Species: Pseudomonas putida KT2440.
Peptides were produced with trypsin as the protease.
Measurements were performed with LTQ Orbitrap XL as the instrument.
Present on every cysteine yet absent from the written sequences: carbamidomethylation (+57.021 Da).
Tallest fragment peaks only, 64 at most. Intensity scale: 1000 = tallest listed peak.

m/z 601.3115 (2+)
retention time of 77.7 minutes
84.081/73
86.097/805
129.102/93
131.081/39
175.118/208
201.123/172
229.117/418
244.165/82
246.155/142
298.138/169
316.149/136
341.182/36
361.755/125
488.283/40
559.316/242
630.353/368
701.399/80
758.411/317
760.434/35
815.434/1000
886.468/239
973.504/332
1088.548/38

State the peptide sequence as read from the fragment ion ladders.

Precursor record: m/z 601.3115 | charge 2+ | neutral mass 1200.608 Da.

y ladder, read from the C-terminal end, beginning with water plus a proton (19.018):
y1 175.118: +156.100 = R
y2 246.155: +71.037 = A
y4 488.283: +242.128 = a mass that would fit E + L/I, or K + N
y5 559.316: +71.033 = A
y6 630.353: +71.037 = A
y7 701.399: +71.046 = A
y8 758.411: +57.012 = G
y9 815.434: +57.023 = G
y10 886.468: +71.034 = A
y11 973.504: +87.036 = S
From the last y ion up to MH+: 228.11 = a mass that would fit D + L/I, or E + V, or M + P

b ions, from the N-terminus, starting at a proton (1.007):
b2 229.117: +228.110 = a mass that would fit D + L/I, or E + V, or M + P
b3 316.149: +87.032 = S

Combined: <228.110>SAGGAAA<242.128>AR. These steps give only the mass of each gap.

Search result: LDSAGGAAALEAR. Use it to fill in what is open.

LD weighs 228.111, for the gap of 228.110.
LE weighs 242.127, for the gap of 242.128.
The whole peptide comes to 1200.610 Da, against 1200.608 measured.

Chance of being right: 99%
Interpreted peaks: y9 815.434, immonium L/I 86.097, b2 229.117, y6 630.353, y11 973.504, y8 758.411, y5 559.316, y10 886.468, y1 175.118, a2 201.123, b3-H2O 298.138, y2 246.155, b3 316.149, y7 701.399, y4 488.283